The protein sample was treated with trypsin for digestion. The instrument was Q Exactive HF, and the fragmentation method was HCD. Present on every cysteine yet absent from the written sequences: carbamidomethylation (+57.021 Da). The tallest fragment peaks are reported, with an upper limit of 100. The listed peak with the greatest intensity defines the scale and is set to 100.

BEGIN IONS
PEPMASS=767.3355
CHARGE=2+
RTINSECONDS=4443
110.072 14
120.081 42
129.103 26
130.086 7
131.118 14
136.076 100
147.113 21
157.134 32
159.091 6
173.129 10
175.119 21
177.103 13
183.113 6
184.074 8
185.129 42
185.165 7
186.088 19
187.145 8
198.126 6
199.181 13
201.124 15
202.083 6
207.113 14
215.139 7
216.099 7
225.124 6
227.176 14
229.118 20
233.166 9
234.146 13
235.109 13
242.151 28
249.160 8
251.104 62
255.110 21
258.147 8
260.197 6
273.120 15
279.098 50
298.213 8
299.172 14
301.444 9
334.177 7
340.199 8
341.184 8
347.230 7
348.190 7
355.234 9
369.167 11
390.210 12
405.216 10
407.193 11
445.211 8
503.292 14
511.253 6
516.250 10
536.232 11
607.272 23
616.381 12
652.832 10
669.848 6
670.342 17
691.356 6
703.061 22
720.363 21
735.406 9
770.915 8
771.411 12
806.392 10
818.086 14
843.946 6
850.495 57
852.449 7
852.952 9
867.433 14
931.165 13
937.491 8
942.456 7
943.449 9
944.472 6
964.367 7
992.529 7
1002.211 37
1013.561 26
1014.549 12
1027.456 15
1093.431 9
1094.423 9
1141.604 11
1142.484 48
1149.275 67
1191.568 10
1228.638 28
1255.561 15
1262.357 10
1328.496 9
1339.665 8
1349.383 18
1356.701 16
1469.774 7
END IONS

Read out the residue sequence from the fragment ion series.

The precursor m/z of 767.3355 at charge 2+ translates to a neutral mass of 1532.656 Da.

Reading the y ions from the C-terminus, with water plus a proton (19.018) as the start:
y1 147.113: +128.095 = K
y3 407.193: +260.080 = a gap, perhaps E + M
y4 536.232: +129.039 = E
y5 607.272: +71.040 = A
y6 720.363: +113.091 = L/I
y7 867.433: +147.070 = F
y8 1027.456: +160.023 = C(+57.02)
y9 1142.484: +115.028 = D
y10 1255.561: +113.077 = L/I
Delta (MH+ - last y): 278.10 = a gap, perhaps D + Y, or F + M

Sequence with mass gaps: [gap 278.10]LDCFLAE[gap 260.080]K. L is written for L/I.

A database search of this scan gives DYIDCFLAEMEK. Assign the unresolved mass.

DY accounts for the 278.10 gap (calc. 278.090).
ME accounts for the 260.080 gap (calc. 260.083).
Its calculated mass is 1532.653 Da, and the precursor gives 1532.656.

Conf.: 99%
Matched peaks:
y1+ 147.113
y3+ 407.193
y4+ 536.232
y5+ 607.272
y6+ 720.363
y7+ 867.433
y8+ 1027.456
y9+ 1142.484
y10+ 1255.561
b2+ 279.098
y1-H2O+ 129.103
y1-NH3+ 130.086
y2-H2O+ 258.147
a2+ 251.104
int LAEM 445.211
immonium F 120.081
immonium Y 136.076
Likely also present: ALLQGLYALQSQYPHLLSGAR/3 at m/z 767.09, with y1+ 175.119, b2+ 185.129, b3+ 298.213, y4+ 390.210, y5+ 503.292, y6+ 616.381, y10+ 1141.604, y11+ 1228.638, y12+ 1356.701, y13+ 1469.774